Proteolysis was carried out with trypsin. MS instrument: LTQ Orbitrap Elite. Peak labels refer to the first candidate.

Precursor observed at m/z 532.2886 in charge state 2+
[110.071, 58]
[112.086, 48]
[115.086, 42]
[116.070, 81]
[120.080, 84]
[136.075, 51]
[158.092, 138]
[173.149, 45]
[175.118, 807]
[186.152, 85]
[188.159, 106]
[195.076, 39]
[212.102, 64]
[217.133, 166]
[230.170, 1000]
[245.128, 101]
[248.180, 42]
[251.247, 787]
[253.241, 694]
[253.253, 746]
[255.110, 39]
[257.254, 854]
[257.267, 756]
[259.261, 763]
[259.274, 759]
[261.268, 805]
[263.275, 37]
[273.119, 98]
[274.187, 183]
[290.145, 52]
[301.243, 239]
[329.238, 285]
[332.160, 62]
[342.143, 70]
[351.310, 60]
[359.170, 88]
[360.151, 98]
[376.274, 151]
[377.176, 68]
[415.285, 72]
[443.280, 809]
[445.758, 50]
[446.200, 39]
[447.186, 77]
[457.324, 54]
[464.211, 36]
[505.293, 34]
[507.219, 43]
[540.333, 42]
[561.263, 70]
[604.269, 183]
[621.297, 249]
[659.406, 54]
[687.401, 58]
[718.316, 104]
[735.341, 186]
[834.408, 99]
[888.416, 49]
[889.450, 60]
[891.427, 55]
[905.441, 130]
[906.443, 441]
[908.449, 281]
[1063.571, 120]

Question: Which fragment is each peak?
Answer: 112.086 imm(R-NH3); 120.080 imm(F); 158.092 y1-NH3; 175.118 y1; 230.170 intact tag; 273.119 y2-NH3; 290.145 y2; 301.243 a1; 329.238 b1; 332.160 PFS internal; 359.170 y3-H2O; 360.151 y3-NH3; 377.176 y3; 415.285 a2; 443.280 b2; 446.200 NPFS internal; 447.186 PFSD internal; 507.219 y4-NH3; 540.333 b3; 604.269 y5-NH3; 621.297 y5; 659.406 a4; 687.401 b4; 718.316 y6-NH3; 735.341 y6; 1063.571 parent

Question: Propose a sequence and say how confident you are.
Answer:
1) [TMT6plex]-VNPFSDR (99%)

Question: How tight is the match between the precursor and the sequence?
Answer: From the calculated m/z, 532.2903, an error of -3.2 ppm follows.

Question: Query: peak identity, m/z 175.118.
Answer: Peak at m/z 175.118, assigned y1: the last residue (R), charge 1+.